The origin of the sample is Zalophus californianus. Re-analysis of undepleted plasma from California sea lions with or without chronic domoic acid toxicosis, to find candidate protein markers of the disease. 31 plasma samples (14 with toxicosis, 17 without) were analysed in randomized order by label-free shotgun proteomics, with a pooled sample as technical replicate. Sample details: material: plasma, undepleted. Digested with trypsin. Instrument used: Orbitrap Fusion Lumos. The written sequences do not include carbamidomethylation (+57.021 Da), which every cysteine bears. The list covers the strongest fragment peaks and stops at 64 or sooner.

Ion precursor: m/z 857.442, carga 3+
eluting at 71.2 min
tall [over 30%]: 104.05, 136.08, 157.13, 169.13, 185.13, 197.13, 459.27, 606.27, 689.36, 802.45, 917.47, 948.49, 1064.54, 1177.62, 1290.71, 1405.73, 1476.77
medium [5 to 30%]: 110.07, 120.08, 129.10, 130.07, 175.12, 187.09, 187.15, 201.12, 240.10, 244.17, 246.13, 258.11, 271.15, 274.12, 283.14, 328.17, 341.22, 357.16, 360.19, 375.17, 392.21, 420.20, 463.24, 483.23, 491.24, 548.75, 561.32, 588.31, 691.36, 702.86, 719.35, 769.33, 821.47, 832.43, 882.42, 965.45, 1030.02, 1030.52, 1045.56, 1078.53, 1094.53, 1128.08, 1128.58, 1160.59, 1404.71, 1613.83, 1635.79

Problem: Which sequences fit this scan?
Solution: AIMPVYPANHADIIFDITEGNLR
Estimated probability: 99%
Close rivals: nothing close

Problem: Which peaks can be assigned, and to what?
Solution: 175.12 -> y1, 459.27 -> y4, 588.31 -> y5, 689.36 -> y6, 802.45 -> y7, 917.47 -> y8, 1064.54 -> y9, 1177.62 -> y10, 1290.71 -> y11, 1405.73 -> y12, 1476.77 -> y13, 1613.83 -> y14, 948.49 -> y17^2, 1030.02 -> y18^2, 1128.08 -> y20^2, 185.13 -> b2, 1160.59 -> y10-NH3, 157.13 -> a2, 169.13 -> int(PV-CO), 197.13 -> int(PV), 283.14 -> int(PAN), 328.17 -> int(MPV), 360.19 -> int(PVY), 420.20 -> int(PANH), 491.24 -> int(MPVY), 606.27 -> int(PANHAD), 104.05 -> Imm-M, 110.07 -> Imm-H, 120.08 -> Imm-F, 136.08 -> Imm-Y, 1030.52 -> y18^2 isotope, 1128.58 -> y20^2 isotope

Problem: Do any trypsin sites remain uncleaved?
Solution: No.

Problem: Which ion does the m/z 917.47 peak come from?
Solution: Assignment for m/z 917.47: y8, i.e. the last 8 residues (DITEGNLR), charge 1+.

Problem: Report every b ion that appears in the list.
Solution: b2.